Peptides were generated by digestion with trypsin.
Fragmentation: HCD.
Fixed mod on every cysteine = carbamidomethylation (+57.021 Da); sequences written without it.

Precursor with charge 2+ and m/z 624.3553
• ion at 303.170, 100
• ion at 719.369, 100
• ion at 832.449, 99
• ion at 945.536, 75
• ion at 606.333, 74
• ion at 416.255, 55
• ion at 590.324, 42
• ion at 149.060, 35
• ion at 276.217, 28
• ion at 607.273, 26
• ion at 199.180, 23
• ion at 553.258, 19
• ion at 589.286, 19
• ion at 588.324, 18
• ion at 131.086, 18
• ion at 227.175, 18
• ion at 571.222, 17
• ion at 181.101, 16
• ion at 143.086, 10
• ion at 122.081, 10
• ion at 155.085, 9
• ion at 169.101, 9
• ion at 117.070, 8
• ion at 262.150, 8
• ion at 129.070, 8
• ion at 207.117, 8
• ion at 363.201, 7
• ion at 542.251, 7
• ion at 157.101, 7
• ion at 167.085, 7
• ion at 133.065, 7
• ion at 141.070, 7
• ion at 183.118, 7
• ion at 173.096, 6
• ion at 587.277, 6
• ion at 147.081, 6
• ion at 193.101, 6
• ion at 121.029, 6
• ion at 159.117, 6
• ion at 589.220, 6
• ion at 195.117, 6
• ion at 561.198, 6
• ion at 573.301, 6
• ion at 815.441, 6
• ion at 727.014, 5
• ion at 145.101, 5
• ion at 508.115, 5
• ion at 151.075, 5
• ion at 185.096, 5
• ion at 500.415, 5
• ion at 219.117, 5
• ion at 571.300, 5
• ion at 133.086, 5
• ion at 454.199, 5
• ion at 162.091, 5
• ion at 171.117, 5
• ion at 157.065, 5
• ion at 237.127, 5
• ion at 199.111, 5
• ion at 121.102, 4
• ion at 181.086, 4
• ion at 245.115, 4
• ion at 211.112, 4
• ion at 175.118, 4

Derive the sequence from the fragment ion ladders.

The precursor m/z of 624.3553 at charge 2+ translates to a neutral mass of 1246.696 Da.

Starting from water plus a proton (19.018), the y series reads from the C-terminus:
y1 175.118: +156.100 = R
y2 262.150: +87.032 = S
y3 363.201: +101.051 = T
y5 590.324: +227.123 = a gap that could be A + R, or L/I + N, or Q + V
y6 719.369: +129.045 = E
y7 832.449: +113.080 = L/I
y8 945.536: +113.087 = L/I
Whole peptide (MH+) minus the last y ion: 302.17 = a gap, not read here

Beginning at a proton (1.007), read the b ions from the N-terminus:
b? 303.170: +302.163 = a gap, not read here
b? 416.255: +113.085 = L/I

Together the steps give [gap 302.163]LLE[gap 227.123]TSR, with each open stretch written as its mass. L = Leu or Ile.

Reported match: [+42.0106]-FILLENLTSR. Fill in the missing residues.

The gap of 302.163 is [+42.0106]-FI, calculated 302.163.
The gap of 227.123 is NL, calculated 227.127.
Total: 1246.692 Da calculated, 1246.696 Da from the precursor.

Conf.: near certain, 99%
Peak identities:
- a1, 162.091
- y1, 175.118
- int IL-CO, 199.180
- int IL, 227.175
- y2, 262.150
- b2, 303.170
- y3, 363.201
- b3, 416.255
- y5-NH3, 573.301
- y5, 590.324
- y6, 719.369
- y7, 832.449
- y8, 945.536